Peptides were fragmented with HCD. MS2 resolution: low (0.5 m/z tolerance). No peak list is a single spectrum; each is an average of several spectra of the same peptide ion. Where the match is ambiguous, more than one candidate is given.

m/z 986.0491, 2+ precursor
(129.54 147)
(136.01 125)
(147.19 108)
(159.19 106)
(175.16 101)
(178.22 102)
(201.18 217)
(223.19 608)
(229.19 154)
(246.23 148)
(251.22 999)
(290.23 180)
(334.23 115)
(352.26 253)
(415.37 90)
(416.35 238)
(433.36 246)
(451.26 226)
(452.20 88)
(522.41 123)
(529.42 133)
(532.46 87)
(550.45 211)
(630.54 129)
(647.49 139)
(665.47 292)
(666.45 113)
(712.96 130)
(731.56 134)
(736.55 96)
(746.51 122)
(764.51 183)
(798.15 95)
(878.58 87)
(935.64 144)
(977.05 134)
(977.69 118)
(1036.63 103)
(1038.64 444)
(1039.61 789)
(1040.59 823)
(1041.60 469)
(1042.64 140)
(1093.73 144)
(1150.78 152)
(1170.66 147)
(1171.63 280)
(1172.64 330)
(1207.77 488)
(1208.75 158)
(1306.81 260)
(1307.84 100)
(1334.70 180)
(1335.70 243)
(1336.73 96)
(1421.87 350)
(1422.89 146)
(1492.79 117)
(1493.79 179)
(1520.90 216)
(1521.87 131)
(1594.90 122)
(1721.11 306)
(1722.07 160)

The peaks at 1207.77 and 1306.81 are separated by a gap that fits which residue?
Measured gap 99.04 versus residue mass 99.07: a match to valine (V).

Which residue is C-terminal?
K = lysine.

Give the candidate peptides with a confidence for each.
HLTVVDVGGGTGFTTLGIVK
ID confidence: confident

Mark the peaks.
251.22: b2; 223.19: a2; 1207.77: y13; 1421.87: y15; 1721.11: y18; 665.47: b6; 1306.81: y14; 352.26: b3; 433.36: b4-H2O; 416.35: y4; 451.26: b4; 1520.90: y16; 550.45: b5; 764.51: b7; 1722.07: y18 isotope; 1208.75: y13 isotope; 229.19: y2-NH3; 1150.78: y12; 246.23: y2; 1422.89: y15 isotope; 1093.73: y11; 935.64: y9; 647.49: b6-H2O; 977.05: precursor-H2O++; 731.56: y7; 529.42: y5; 1521.87: y16 isotope; 630.54: y6; 522.41: a5; 1594.90: b17-H2O; 746.51: b7-H2O; 334.23: b3-H2O; 666.45: b6 isotope; 147.19: y1; 1036.63: y10 or b11; 1307.84: y14 isotope; 736.55: a7; 452.20: b4 isotope; 878.58: b9 or y8; 532.46: b5-H2O

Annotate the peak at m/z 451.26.
Assignment for m/z 451.26: b4, i.e. the first 4 residues (HLTV), charge 1+.

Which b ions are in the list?
b2, b3, b4, b5, b6 and b7.